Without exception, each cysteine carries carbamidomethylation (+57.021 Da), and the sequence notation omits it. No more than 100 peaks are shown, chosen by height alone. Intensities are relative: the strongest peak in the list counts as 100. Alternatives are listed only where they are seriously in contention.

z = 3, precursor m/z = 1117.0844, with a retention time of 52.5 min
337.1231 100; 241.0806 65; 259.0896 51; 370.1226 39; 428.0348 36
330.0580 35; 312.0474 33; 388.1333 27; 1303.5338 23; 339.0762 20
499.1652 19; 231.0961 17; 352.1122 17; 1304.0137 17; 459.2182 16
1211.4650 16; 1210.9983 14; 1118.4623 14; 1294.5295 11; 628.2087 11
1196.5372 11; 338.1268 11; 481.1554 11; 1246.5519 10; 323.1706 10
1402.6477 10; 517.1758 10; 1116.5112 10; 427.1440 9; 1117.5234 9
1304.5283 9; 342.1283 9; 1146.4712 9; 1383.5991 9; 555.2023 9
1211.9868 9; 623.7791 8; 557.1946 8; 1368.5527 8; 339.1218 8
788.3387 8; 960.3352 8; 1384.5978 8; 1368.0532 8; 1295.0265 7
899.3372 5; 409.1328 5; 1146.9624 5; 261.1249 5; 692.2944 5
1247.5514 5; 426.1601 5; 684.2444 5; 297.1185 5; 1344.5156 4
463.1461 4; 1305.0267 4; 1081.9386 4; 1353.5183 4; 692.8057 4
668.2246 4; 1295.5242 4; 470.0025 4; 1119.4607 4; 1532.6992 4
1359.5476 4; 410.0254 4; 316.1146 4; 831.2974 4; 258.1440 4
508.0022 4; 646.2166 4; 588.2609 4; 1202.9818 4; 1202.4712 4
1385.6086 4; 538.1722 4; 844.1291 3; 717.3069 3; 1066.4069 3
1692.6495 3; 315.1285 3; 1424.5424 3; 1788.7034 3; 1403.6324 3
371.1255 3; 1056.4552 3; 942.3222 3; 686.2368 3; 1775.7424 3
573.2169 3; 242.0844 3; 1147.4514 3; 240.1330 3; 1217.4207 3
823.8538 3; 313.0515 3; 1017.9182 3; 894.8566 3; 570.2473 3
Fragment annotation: 557.1946 [y5]; 686.2368 [y6]; 1344.5156 [y12]; 1066.4069 [y19^2]; 259.0896 [b2]; 388.1333 [b3]; 517.1758 [b4]; 646.2166 [b5]; 831.2974 [b7]; 960.3352 [b8]; 258.1440 [y2-H2O]; 459.2182 [y5-H3PO4]; 588.2609 [y6-H3PO4]; 668.2246 [y6-H2O]; 717.3069 [y7-H3PO4]; 788.3387 [y8-H3PO4]; 1246.5519 [y12-H3PO4]; 623.7791 [y12-H3PO4^2]; 1402.6477 [y14-H3PO4]; 823.8538 [y16-H3PO4^2]; 1775.7424 [y17-H3PO4]; 1081.9386 [y20-H3PO4^2]; 1146.4712 [y21-H3PO4^2]; 1303.5338 [y24-H3PO4^2]; 1368.0532 [y25-H3PO4^2]; 241.0806 [b2-H2O]; 370.1226 [b3-H2O]; 499.1652 [b4-H2O]; 628.2087 [b5-H2O]; 942.3222 [b8-H2O]; 231.0961 [a2]; 297.1185 [int EGQ-H2O]; 315.1285 [int EGQ]; 316.1146 [int EEG]; 242.0844 [b2-H2O+i]; 371.1255 [b3-H2O+i]; 1247.5514 [y12-H3PO4+i]; 1368.5527 [y25-H3PO4^2+i]
Peptide matches: {"EEEEEGQEEEEEEDEGVKSDQAEEGGS[+79.9663]EK": 0.99}
PTMs: phosphorylation on S27
Precursor error: -0.2 ppm
Backbone bonds with an ion: 10 of 28
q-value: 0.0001
Source protein: Neurofilament medium polypeptide (Nefm, P12839)
Protein positions: 519-547
Protein's organism: Rattus norvegicus
Neutral mass: 3348.231 Da
Residues whose order the peaks leave open: G6-Q7, E11-V17, K18-E23, G25-K29

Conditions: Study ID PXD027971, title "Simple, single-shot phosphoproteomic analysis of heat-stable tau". The study's record names Macaca mulatta and Rattus norvegicus. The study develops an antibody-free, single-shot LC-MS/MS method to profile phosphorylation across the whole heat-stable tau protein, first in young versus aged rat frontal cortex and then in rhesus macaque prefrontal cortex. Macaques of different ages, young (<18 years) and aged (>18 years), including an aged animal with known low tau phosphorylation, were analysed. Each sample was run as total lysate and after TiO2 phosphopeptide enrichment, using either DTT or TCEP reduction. Protein cleavage by trypsin. MS used: Q Exactive.